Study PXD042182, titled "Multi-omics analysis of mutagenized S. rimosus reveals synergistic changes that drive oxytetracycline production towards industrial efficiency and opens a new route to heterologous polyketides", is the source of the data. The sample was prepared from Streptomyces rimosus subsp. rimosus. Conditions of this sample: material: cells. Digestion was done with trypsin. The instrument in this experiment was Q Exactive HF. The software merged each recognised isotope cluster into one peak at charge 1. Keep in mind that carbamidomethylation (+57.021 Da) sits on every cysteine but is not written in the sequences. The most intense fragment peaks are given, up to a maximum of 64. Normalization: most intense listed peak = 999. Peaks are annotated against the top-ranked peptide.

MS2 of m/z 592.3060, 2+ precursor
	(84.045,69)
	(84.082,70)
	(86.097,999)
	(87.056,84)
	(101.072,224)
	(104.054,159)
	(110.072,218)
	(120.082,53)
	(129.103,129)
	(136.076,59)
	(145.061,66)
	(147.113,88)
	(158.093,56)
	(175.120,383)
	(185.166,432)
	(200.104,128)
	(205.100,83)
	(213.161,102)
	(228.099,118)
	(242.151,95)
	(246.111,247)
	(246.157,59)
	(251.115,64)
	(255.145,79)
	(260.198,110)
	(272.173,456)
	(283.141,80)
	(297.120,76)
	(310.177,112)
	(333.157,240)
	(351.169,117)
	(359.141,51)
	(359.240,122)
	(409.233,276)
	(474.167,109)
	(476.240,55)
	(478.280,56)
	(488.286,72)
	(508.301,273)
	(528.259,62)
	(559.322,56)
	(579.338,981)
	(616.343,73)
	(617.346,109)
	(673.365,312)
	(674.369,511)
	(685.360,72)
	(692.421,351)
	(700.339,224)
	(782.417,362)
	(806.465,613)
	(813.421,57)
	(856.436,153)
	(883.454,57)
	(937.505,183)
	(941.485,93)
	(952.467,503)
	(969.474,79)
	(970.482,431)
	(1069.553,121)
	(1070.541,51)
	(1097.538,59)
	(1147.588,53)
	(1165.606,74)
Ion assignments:
ion	m/z
imm L/I	86.097
y5	579.338
y7	806.465
y2	272.173
y1	175.120
y6	692.421
y3	409.233
y4	508.301
b3	246.111
imm H	110.072
y8	937.505
imm M	104.054
b3-H2O	228.099
b5-NH3	474.167
imm N	87.056
y2-NH3	255.145
b2	145.061
y1-NH3	158.093
b4-H2O	359.141
Best hit: SGTMNIAVHPR via the M+1 peak
Confidence in the match: 0.90
Runners-up: QATTPPDQLGR (0.05)
Mods: none; Calculated monoisotopic mass: 1181.5975 Da; Bond coverage: 9 of 10; Residues whose order the peaks leave open: S1-G2